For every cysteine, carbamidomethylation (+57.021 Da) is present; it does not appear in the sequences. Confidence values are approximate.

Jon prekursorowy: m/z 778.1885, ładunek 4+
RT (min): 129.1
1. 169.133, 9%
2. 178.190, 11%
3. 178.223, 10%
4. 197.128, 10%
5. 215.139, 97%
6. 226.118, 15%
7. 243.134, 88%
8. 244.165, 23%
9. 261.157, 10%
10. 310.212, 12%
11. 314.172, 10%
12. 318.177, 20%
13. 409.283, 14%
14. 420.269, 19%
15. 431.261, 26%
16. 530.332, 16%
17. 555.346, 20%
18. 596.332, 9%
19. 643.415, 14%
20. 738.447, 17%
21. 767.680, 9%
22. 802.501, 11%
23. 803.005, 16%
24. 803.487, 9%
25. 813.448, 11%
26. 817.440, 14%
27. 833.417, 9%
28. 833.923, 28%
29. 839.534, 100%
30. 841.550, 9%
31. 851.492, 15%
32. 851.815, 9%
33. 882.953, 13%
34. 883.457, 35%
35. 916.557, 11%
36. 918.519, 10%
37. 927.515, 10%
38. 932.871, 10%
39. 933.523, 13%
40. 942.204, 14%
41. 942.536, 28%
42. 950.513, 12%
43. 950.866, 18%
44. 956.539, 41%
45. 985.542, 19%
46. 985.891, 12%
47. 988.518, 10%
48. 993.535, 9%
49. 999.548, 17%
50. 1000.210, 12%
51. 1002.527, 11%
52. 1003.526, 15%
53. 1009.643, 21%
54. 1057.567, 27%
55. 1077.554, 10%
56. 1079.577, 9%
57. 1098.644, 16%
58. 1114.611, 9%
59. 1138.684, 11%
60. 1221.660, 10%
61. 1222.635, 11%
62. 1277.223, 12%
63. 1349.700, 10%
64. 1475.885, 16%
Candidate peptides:
- IEASR[Deamidated]NELHNLLDKPQLQGIPVLVLGNK, probability 80%
- IEASRN[Deamidated]ELHNLLDKPQLQGIPVLVLGNK, probability 10%
Measured neutral mass: 3108.725 Da
Ions assigned under the best match: 839.534 = y8+, 215.139 = a2+, 243.134 = b2+, 956.539 = y26+++, 431.261 = y4+, 1009.643 = y10+, 318.177 = y3+, 420.269 = y8++, 999.548 = y27+++, 738.447 = y14++, 1475.885 = y14+, 1098.644 = y20++, 803.005 = y15++ M+1, 530.332 = y5+, 226.118 = internal PQ, 851.492 = y23+++, 643.415 = y6+, 409.283 = internal PVLV, 310.212 = internal IPV, 916.557 = y17++, 802.501 = y15++, 314.172 = b3+, 932.871 = y25+++, 197.128 = internal PV, 261.157 = y2+, 169.133 = internal PV-CO, 1079.577 = b19++

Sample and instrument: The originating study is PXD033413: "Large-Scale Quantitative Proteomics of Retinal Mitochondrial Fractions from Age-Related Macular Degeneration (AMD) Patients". Sample from Homo sapiens. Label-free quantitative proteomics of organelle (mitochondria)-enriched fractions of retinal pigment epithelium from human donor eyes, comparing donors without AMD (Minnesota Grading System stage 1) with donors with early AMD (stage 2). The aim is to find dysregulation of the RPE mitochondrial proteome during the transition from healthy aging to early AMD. Sample conditions: material: retinal pigment epithelium, organelle-enriched fraction; clinical group: early AMD (Minnesota Grading System stage 2). Digested with trypsin. Measured on Orbitrap Fusion Lumos.